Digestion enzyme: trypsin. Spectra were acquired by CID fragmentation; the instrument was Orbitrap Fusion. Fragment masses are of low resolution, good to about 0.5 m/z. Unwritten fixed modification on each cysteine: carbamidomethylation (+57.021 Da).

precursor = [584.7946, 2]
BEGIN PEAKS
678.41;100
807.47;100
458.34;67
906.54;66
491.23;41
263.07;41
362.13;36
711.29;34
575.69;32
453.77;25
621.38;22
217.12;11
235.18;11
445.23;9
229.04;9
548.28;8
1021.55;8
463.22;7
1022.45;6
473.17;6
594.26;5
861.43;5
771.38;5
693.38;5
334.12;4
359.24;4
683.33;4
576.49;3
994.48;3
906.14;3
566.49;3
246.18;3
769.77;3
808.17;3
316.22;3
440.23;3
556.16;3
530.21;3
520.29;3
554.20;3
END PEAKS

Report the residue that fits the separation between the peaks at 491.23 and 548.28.
The distance between the peaks is 57.05, which fits the residue mass of glycine (G), 57.02.

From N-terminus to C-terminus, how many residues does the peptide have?
A total of 10 residues.

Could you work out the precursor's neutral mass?
It is 1167.575 Da, since (m/z − 1.00728) × 2 gives that value.

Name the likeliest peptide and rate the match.
FDVEGYPTLK, probability 0.99

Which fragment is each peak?
a2	235.18
b2	263.07
a3	334.12
b3	362.13
y4-H2O	440.23
y8-H2O 2+ or y8-NH3 2+	445.23
y8 2+	453.77
y4	458.34
a4	463.22
b4-H2O	473.17
b4	491.23
a5	520.29
b5-H2O	530.21
b5	548.28
parent-H2O 2+	575.69
y5	621.38
y6	678.41
a6	683.33
b6-H2O	693.38
b6	711.29
y7	807.47
y8	906.54
a9	994.48
y9	1021.55

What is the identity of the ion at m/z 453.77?
The signal at m/z 453.77 corresponds to y8 2+, namely the last 8 residues (VEGYPTLK), charge 2+.

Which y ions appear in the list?
y4, y5, y6, y7, y8 and y9.